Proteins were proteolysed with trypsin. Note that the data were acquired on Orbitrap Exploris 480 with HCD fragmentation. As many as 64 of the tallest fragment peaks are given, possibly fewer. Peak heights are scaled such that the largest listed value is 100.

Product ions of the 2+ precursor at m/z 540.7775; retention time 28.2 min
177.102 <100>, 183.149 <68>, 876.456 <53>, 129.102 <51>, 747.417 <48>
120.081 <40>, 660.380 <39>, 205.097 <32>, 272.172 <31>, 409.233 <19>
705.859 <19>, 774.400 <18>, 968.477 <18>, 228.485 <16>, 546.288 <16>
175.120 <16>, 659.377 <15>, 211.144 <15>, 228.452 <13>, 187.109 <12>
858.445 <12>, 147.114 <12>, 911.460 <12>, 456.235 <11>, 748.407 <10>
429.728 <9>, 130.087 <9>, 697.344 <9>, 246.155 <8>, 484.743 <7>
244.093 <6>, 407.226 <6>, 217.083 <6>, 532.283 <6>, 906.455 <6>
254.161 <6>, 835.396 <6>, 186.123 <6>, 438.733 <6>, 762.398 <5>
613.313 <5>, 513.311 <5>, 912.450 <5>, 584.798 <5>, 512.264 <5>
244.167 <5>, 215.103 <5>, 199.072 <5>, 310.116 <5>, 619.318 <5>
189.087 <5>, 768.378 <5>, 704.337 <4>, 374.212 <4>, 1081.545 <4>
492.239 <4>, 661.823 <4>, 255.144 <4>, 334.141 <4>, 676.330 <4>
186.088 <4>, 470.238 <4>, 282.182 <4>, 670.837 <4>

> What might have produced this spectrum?
GFESPRPYK
Conf.: 99%
Also possible: none found

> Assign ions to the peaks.
147.114,y1
407.226,y3
660.380,y5
747.417,y6
374.212,y6 2+
876.456,y7
438.733,y7 2+
512.264,y8 2+
205.097,b2
334.141,b3
129.102,y1-H2O
130.087,y1-NH3
858.445,y7-H2O
429.728,y7-H2O 2+
177.102,a2
189.087,int. ES-CO
199.072,int. ES-H2O
217.083,int. ES
254.161,int. PR
470.238,int. ESPR
120.081,imm F

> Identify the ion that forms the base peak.
Ion: a2. m/z: 177.102. Corresponds to the first 2 residues (GF), charge 1+, minus CO.

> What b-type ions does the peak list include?
b2 and b3.

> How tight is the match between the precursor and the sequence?
Calculated m/z 540.7773 implies an error of +0.4 ppm.

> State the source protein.
Transcription initiation factor TFIID subunit 2 (TAF2, Q6P1X5), residues 19 to 27.